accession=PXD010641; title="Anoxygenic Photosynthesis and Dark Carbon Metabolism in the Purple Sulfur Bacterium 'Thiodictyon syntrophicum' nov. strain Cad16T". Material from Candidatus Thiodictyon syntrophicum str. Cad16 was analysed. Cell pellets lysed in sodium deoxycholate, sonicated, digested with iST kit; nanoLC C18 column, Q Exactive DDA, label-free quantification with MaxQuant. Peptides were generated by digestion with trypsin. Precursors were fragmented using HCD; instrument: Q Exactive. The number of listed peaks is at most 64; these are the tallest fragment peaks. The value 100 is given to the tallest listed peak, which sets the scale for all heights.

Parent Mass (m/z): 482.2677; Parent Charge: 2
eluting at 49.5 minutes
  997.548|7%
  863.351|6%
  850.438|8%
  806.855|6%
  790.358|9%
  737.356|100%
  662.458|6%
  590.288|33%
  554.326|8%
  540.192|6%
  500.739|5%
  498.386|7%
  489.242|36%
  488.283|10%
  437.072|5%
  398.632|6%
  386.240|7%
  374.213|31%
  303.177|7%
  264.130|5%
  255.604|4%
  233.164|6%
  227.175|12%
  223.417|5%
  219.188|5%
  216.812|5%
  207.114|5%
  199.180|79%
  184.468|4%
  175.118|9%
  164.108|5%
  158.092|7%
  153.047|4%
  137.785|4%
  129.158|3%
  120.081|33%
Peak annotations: 120.081 (imm. F); 158.092 (y1-NH3+); 175.118 (y1+); 199.180 (a2+); 227.175 (b2+); 303.177 (y3+); 374.213 (y4+); 489.242 (y5+); 590.288 (y6+); 737.356 (y7+); 850.438 (y8+)
Match: LLFTDAAGR 0.99
Modified residues: none
Calculated mass: 962.5185 Da
Precursor mass error: +2.4 ppm
Intensity explained: 72%
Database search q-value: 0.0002
Source protein: Alpha-amylase (THSYN_14005, A0A2K8U8L4)
Location: 69-77
Taxon: Candidatus Thiodictyon
Observed mass: 962.521 Da
Stretches of unproven order: A7-G8